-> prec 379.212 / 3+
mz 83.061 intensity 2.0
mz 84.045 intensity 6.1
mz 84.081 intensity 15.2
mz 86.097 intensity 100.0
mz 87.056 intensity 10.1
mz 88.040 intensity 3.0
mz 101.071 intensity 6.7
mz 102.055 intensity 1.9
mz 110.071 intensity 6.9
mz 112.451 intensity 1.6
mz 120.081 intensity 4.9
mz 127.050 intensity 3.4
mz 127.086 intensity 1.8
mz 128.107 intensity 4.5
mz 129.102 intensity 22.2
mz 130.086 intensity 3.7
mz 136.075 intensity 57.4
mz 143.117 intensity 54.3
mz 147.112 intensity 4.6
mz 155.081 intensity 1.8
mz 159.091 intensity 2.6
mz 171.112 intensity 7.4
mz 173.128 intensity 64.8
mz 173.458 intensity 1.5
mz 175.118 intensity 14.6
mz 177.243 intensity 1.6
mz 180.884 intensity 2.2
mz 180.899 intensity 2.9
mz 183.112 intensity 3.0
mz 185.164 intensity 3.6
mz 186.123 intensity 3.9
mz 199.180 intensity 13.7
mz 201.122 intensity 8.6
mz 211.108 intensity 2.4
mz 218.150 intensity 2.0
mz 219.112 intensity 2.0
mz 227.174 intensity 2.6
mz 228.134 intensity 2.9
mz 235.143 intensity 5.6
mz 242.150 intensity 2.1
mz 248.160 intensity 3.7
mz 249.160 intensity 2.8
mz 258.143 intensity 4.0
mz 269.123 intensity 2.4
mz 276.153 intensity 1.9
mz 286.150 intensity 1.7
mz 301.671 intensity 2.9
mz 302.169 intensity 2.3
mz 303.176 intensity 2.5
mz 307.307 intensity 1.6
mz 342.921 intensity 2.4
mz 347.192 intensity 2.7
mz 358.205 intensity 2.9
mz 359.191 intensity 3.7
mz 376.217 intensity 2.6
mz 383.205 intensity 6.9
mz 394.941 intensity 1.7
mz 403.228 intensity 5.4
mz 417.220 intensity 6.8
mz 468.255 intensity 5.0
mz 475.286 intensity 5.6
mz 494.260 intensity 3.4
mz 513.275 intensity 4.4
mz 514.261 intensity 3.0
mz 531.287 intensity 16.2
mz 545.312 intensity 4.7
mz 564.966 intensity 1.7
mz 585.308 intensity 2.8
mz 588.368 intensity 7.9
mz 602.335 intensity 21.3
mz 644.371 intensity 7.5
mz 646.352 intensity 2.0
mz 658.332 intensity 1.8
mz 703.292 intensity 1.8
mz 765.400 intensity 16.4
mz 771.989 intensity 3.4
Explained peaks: 175.118 y1, 303.176 y2, 417.220 y3, 545.312 y4, 602.335 y5, 301.671 y5++, 765.400 y6, 383.205 y6++, 468.255 y8++, 201.122 b2, 258.143 b3, 286.150 y2-NH3, 585.308 y5-NH3, 183.112 b2-H2O, 173.128 a2, 143.117 internal LG-CO, 171.112 internal LG, 186.123 internal GK, 84.045 immonium Q-NH3, 84.081 immonium K-NH3, 86.097 immonium L/I, 87.056 immonium N, 101.071 immonium Q, 136.075 immonium Y
Potential peptides:
1. SLGLYGKNQR (firm)
Modified residues: none; Bond coverage: 8 of 9; Measured neutral mass: 1134.614 Da

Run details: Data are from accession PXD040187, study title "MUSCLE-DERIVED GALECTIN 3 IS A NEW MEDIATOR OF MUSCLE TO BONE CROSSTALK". Sampled organism(s): Mus musculus. Digestion was done with trypsin. Acquired on Q Exactive.